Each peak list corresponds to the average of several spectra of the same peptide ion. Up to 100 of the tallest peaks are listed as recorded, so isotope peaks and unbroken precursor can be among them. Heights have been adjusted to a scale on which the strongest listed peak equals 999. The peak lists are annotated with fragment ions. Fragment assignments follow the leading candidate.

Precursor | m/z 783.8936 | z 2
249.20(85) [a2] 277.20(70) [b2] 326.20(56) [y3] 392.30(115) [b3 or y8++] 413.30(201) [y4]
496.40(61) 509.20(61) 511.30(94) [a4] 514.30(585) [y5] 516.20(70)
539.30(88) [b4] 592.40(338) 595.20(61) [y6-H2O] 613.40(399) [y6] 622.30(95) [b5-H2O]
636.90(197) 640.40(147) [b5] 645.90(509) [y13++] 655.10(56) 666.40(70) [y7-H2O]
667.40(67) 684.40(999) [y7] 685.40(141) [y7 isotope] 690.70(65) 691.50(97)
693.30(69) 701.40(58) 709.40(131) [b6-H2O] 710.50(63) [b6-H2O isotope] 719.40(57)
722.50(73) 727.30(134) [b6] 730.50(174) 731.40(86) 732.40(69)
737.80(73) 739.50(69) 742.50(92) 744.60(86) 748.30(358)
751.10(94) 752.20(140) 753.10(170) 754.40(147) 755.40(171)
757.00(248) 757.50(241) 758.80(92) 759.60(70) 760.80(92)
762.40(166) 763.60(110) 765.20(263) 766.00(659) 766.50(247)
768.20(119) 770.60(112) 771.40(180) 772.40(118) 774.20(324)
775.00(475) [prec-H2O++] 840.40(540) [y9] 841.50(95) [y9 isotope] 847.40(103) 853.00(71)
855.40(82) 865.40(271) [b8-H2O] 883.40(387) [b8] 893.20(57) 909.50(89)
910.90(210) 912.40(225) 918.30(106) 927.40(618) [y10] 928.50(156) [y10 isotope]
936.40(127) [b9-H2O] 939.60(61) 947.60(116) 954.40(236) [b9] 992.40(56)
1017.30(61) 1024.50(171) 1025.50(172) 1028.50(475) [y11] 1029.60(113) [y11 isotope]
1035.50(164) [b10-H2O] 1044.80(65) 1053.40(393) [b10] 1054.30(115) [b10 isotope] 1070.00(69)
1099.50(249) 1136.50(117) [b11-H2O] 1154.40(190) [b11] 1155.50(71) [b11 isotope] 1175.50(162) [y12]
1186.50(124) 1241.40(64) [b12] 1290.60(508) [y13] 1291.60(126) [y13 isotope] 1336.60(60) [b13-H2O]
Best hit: YIDFTSGVAVTSLGH
Estimated confidence: high
Modified residues: none
Chemical formula: C71H107N17O23
Monoisotopic mass: 1565.7726 Da
Cleavages seen: 10 of 14
Protein's organism: Schizosaccharomyces pombe

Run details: Sample organism: Schizosaccharomyces pombe. Fragmentation: CID. MS2 resolution: low (0.5 m/z tolerance).